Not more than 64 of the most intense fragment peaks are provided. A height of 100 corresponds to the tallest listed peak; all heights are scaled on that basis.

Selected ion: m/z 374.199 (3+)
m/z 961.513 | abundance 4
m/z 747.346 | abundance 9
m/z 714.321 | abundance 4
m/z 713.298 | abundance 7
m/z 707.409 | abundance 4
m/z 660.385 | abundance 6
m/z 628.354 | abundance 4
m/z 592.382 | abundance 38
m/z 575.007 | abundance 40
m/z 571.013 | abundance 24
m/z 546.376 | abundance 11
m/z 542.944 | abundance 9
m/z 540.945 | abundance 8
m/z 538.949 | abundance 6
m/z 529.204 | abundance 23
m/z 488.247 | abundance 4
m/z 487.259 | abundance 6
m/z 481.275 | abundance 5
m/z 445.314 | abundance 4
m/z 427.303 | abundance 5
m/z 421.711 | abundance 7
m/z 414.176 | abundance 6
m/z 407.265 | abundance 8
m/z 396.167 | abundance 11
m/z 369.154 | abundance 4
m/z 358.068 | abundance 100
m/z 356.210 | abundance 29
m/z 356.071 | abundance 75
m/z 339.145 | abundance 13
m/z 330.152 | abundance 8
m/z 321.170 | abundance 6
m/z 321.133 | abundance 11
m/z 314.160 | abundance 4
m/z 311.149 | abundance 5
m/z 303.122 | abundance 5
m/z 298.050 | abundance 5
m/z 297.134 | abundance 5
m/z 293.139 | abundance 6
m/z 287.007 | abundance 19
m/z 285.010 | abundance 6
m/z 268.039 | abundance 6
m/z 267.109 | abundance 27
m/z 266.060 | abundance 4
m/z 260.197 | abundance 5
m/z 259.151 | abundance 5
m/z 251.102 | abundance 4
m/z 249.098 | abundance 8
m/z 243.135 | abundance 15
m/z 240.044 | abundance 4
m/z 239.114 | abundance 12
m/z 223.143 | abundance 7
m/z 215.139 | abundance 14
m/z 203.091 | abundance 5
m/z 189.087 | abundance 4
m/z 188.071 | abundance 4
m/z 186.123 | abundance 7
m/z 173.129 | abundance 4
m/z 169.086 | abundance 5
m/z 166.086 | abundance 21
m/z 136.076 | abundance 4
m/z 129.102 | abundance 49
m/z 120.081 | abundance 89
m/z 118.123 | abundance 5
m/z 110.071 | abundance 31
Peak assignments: y1 at 166.086 | y3 at 407.265 | y5 at 592.382 | y6 at 707.409 | b2 at 267.109 | b3 at 414.176 | b4 at 529.204 | b6 at 714.321 | b7++ at 421.711 | b2-H2O at 249.098 | b3-H2O at 396.167 | a2 at 239.114 | int. GKKL at 427.303 | immonium H at 110.071 | immonium F at 120.081
Rank 1: HEFDGKKLF [very strong]
Modified residues: none; Formula: C53H77N13O14; Intensity explained: 33%; Backbone bonds with an ion: 6 of 8; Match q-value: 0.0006; From protein: Long-chain fatty acid transport protein 2 (SLC27A2, O14975); Location: 535-543; Species: Homo sapiens; Order taken from the database: H1-E2, G5-K6

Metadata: The sample was obtained from Homo sapiens. Sample conditions: material: primary tumor tissue (colon); clinical group: colorectal adenocarcinoma; extract: HLA class I peptides (W6/32 immunoprecipitation). Proteolytic digestion was not part of the sample preparation. Recorded on Orbitrap Ascend.